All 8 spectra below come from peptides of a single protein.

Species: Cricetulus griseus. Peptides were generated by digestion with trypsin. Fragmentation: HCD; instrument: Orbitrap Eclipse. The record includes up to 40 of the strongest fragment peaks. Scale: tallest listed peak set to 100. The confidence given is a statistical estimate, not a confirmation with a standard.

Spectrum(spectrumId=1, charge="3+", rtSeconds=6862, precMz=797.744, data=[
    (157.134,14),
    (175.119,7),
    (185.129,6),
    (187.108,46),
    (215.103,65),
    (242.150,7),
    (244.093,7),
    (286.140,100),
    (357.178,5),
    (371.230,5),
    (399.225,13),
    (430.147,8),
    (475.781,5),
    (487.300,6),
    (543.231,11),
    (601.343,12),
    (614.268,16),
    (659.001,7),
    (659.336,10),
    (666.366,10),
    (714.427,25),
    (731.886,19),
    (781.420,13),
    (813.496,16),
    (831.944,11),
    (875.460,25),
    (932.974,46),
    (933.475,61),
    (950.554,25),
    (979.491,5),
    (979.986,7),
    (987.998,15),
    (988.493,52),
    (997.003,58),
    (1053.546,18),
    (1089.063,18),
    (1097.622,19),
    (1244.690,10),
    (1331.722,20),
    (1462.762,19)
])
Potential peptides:
* DVAIQDSTVMSFFHVLNGAALR (prob. 0.99)
Marked peaks: 157.134: AI-CO internal, 175.119: y1, 185.129: AI internal, 187.108: a2, 215.103: b2, 242.150: IQ internal, 244.093: QD internal, 286.140: b3, 357.178: IQD internal, 371.230: a4, 399.225: b4, 475.781: y9++, 487.300: y5, 601.343: y6, 666.366: y12++, 714.427: y7, 731.886: y13++, 781.420: y14++, 813.496: y8, 831.944: y15++, 875.460: y16++, 932.974: y17++, 933.475: y17++ isotope, 950.554: y9, 987.998: y18-H2O++, 988.493: y18-NH3++, 997.003: y18++, 1053.546: y19++, 1089.063: y20++, 1097.622: y10, 1244.690: y11, 1331.722: y12, 1462.762: y13

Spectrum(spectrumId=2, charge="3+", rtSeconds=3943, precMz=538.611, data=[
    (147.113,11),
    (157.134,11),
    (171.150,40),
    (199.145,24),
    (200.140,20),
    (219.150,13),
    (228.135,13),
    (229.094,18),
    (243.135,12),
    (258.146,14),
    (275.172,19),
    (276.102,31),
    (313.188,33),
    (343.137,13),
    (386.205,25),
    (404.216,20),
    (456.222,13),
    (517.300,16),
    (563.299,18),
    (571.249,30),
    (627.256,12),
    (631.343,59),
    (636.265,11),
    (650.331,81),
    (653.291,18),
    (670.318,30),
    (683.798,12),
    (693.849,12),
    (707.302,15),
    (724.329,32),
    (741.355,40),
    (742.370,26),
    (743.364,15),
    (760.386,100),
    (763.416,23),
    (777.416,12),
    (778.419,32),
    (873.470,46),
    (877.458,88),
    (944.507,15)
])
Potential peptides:
* NNNIDVAIENIEQK (prob. 0.99)
Marked peaks: 147.113: y1, 200.140: NI-CO internal, 228.135: NI internal, 229.094: b2, 243.135: IE internal, 258.146: y2-NH3, 275.172: y2, 343.137: b3, 386.205: y3-H2O, 404.216: y3, 456.222: b4, 517.300: y4, 571.249: b5, 631.343: y5, 653.291: b6-NH3, 670.318: b6, 724.329: b7-NH3, 741.355: b7, 742.370: y6-H2O, 743.364: y6-NH3, 760.386: y6, 873.470: y7, 944.507: y8
Looks chimeric with: VVNISSMLGR (2+, m/z 538.30): 199.145: b2, 313.188: b3, 563.299: y5, 650.331: y6, 763.416: y7, 877.458: y8

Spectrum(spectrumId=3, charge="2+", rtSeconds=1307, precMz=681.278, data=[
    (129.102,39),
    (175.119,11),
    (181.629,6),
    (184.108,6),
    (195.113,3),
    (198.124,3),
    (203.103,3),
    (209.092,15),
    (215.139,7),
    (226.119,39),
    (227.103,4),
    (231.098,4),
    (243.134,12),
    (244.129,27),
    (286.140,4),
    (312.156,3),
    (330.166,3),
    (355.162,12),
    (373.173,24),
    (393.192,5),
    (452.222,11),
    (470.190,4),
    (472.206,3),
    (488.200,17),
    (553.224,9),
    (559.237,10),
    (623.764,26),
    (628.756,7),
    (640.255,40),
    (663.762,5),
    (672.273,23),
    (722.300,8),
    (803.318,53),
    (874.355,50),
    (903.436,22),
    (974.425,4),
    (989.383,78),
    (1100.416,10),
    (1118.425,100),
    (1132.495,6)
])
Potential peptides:
* DKEDAYSC[Carbamidomethyl]SMR (prob. 0.99)
Marked peaks: 175.119: y1, 226.119: b2-H2O, 227.103: b2-NH3, 244.129: b2, 355.162: b3-H2O, 373.173: b3, 393.192: y3, 470.190: b4-H2O, 488.200: b4, 553.224: y4, 559.237: b5, 623.764: y10++, 640.255: y5, 672.273: prec-H2O++, 722.300: b6, 803.318: y6, 874.355: y7, 989.383: y8, 1100.416: y9-H2O, 1118.425: y9

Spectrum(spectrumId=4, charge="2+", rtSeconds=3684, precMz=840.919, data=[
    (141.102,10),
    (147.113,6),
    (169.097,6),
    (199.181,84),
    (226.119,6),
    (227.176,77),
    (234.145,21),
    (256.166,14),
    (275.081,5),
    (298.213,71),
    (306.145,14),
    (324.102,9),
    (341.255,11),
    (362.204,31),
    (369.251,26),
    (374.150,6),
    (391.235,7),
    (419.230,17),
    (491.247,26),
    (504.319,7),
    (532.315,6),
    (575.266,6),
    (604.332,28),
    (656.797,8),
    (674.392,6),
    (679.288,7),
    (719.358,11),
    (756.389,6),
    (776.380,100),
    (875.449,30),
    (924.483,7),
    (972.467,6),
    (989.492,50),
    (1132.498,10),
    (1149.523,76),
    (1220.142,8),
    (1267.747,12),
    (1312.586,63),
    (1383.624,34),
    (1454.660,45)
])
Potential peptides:
* LIAAYC[Carbamidomethyl]NVGDIEGASK (prob. 0.99)
Marked peaks: 147.113: y1, 199.181: a2, 227.176: b2, 234.145: y2, 256.166: IAA internal, 275.081: C[Carbamidomethyl]N internal, 298.213: b3, 306.145: AAY internal, 324.102: YC[Carbamidomethyl] internal, 341.255: a4, 362.204: y4, 369.251: b4, 374.150: C[Carbamidomethyl]NV internal, 419.230: IAAY internal, 491.247: y5, 504.319: a5, 532.315: b5, 575.266: y11++, 604.332: y6, 656.797: y12++, 719.358: y7, 776.380: y8, 875.449: y9, 972.467: y10-NH3, 989.492: y10, 1132.498: y11-NH3, 1149.523: y11, 1312.586: y12, 1383.624: y13, 1454.660: y14

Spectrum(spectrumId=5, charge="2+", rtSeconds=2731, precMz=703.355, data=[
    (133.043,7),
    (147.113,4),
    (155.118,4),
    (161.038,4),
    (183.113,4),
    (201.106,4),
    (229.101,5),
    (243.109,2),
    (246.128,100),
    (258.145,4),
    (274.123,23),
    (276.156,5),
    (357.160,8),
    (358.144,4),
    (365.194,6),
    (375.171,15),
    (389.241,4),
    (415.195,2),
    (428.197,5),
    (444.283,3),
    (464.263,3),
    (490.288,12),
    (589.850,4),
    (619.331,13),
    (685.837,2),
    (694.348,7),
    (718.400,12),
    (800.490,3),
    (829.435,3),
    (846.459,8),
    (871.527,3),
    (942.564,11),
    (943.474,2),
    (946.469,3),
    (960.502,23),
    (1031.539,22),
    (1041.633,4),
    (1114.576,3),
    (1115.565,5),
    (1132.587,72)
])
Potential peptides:
* C[Carbamidomethyl]ITANQVETLEK (prob. 0.99)
Marked peaks: 133.043: a1, 147.113: y1, 243.109: NQ internal, 246.128: a2, 258.145: y2-H2O, 274.123: b2, 276.156: y2, 357.160: b3-H2O, 375.171: b3, 389.241: y3, 415.195: TANQ internal, 428.197: b4-H2O, 490.288: y4, 619.331: y5, 694.348: prec-H2O++, 718.400: y6, 829.435: y7-NH3, 846.459: y7, 943.474: y8-NH3, 960.502: y8, 1031.539: y9, 1114.576: y10-H2O, 1115.565: y10-NH3, 1132.587: y10

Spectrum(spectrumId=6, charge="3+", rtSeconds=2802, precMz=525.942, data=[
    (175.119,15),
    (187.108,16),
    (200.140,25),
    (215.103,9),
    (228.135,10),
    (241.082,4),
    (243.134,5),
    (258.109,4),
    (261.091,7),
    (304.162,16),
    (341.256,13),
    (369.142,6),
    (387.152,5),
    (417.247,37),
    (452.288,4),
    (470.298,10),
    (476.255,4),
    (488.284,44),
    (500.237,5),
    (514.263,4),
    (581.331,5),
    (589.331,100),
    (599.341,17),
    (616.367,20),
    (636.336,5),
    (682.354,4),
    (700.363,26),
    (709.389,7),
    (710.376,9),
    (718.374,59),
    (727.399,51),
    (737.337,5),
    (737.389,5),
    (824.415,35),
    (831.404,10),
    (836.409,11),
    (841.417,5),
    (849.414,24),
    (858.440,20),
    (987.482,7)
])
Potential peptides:
* KVIEEQMETALER (prob. 0.99)
Marked peaks: 175.119: y1, 243.134: IE internal, 258.109: EQ internal, 261.091: ME internal, 304.162: y2, 341.256: b3, 369.142: EEQ-H2O internal, 387.152: EEQ internal, 417.247: y3, 452.288: b4-H2O, 470.298: b4, 488.284: y4, 500.237: IEEQ internal, 581.331: b5-H2O, 589.331: y5, 599.341: b5, 700.363: y6-H2O, 709.389: b6-H2O, 710.376: b6-NH3, 718.374: y6, 727.399: b6, 831.404: y7-H2O, 841.417: b7-NH3, 849.414: y7, 858.440: b7, 987.482: b8

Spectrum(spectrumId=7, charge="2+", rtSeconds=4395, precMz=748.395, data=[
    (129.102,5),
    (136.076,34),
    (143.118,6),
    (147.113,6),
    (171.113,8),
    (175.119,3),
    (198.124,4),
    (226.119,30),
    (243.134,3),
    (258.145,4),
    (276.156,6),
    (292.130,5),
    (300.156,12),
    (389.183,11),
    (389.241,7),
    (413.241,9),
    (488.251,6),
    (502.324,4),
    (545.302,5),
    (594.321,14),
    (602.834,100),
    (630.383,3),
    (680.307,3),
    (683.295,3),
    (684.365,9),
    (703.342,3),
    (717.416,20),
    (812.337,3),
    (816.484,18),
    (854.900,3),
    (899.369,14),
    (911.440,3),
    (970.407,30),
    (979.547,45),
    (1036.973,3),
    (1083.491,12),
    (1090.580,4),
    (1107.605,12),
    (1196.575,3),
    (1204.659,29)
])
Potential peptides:
* AGYPQYVSQILEK (prob. 0.99)
Marked peaks: 129.102: y1-H2O, 136.076: imm Y, 147.113: y1, 198.124: PQ-CO internal, 226.119: PQ internal, 243.134: LE internal, 258.145: y2-H2O, 276.156: y2, 292.130: b3, 389.183: b4, 389.241: y3, 488.251: PQYV internal, 502.324: y4, 545.302: y9-H2O++, 594.321: y10-NH3++, 602.834: y10++, 630.383: y5, 680.307: b6, 684.365: y11++, 703.342: PQYVSQ internal, 717.416: y6, 816.484: y7, 979.547: y8, 1090.580: y9-NH3, 1107.605: y9, 1204.659: y10

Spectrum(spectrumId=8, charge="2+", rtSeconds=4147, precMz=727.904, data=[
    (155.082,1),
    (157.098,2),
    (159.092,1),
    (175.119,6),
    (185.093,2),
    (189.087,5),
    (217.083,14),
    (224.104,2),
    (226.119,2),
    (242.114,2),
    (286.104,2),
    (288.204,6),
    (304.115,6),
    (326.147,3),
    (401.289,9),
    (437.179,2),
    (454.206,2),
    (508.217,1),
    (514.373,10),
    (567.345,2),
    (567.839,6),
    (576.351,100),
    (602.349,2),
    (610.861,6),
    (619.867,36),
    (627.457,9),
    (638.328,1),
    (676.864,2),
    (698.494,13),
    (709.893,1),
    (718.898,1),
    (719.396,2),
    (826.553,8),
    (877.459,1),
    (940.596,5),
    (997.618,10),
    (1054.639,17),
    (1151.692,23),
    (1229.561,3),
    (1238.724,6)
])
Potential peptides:
* SESPGGNQALLLLR (prob. 0.99)
Marked peaks: 155.082: PG internal, 157.098: SP-CO internal, 175.119: y1, 185.093: SP internal, 189.087: a2, 217.083: b2, 224.104: SPG-H2O internal, 242.114: SPG internal, 286.104: b3-H2O, 288.204: y2, 304.115: b3, 326.147: PGGN internal, 401.289: y3, 454.206: PGGNQ internal, 514.373: y4, 567.839: y11-NH3++, 576.351: y11++, 610.861: y12-H2O++, 619.867: y12++, 627.457: y5, 698.494: y6, 718.898: prec-H2O++, 719.396: prec-NH3++, 826.553: y7, 940.596: y8, 997.618: y9, 1054.639: y10, 1151.692: y11, 1238.724: y12

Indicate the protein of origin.
Leucine-rich PPR motif-containing protein, mitochondrial (Lrpprc, G3GV47).

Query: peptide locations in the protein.
SESPGGNQALLLLR (114-127), LIAAYCNVGDIEGASK (202-217), AGYPQYVSQILEK (314-326), DVAIQDSTVMSFFHVLNGAALR (777-798), CITANQVETLEK (929-940), NNNIDVAIENIEQK (1188-1201), KVIEEQMETALER (1222-1234), DKEDAYSCSMR (1314-1324).

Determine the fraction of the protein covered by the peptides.
The peptides cover 115 of the 1392 residues, i.e. 8%.